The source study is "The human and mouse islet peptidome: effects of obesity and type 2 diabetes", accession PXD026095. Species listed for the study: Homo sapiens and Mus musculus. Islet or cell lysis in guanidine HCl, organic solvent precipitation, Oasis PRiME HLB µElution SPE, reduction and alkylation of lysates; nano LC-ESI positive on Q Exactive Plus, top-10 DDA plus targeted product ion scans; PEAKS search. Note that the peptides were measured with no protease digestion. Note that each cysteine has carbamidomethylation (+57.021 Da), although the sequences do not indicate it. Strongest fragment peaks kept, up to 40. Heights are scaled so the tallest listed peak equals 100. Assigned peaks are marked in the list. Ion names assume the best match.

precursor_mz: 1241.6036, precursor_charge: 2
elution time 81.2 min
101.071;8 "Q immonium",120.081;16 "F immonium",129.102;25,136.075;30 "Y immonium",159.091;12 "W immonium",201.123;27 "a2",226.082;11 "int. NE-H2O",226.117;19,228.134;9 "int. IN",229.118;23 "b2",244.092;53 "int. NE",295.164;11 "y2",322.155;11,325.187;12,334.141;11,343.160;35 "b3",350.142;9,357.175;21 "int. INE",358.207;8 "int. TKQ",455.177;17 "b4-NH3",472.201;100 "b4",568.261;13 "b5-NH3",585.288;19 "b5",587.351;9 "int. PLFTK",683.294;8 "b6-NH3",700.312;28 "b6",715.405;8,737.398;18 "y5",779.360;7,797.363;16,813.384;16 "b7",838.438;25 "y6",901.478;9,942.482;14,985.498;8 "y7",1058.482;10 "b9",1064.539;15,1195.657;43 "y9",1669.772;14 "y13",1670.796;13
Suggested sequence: DINEIDINMNDPLFTKQWYL 0.99
Modified residues: none
Calculated monoisotopic mass: 2481.1886 Da
Share of listed intensity explained: 78%
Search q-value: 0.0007
Measured neutral mass: 2481.193 Da